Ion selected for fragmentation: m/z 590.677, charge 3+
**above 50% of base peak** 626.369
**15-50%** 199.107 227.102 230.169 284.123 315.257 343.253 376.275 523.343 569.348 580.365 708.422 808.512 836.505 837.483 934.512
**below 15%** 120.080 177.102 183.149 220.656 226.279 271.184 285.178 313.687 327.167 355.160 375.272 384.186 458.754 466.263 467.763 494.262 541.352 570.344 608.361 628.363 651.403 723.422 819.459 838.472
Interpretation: [TMT6plex]-LPEGPLPEGAGFK[TMT6plex]
How sure: very strong, 99%
Lower-ranked matches: none in contention
Modified residues: a TMT 6/10/11-plex tag on the N-terminus and a TMT 6/10/11-plex tag on K13
Theoretical neutral mass: 1769.0129 Da
Source protein: Protein AHNAK2 (AHNAK2, Q8IVF2)
Location: 1726-1738
Residues the ladder does not order: P2-E3, P7-E8
Fragment annotation: 626.37 (b4), 708.42 (y5), 580.37 (y3), 343.25 (b1), 836.51 (b6), 227.10 (internal-PE), 808.51 (a6), 376.28 (y1), 199.11 (internal-PE-28), 230.17 (whole tag), 284.12 (internal-PEG), 934.51 (y7), 569.35 (b3), 523.34 (y2), 315.26 (a1), 651.40 (y4), 120.08 (immonium F), 723.42 (b5), 819.46 (y6-18), 467.76 (y7^2), 355.16 (internal-PEGA), 541.35 (a3), 458.75 (y7-18^2), 608.36 (b4-18), 494.26 (internal-PEGPL)

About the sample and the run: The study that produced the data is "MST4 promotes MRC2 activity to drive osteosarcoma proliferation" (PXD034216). The sample under study is from Homo sapiens. Sample details: strain: SaOS-2; material: osteosarcoma cells; tmt mix: MST4 overexpression and empty vector control, three replicates each. Peptides were produced with trypsin as the protease. MS/MS on Orbitrap Fusion, fragmentation by HCD.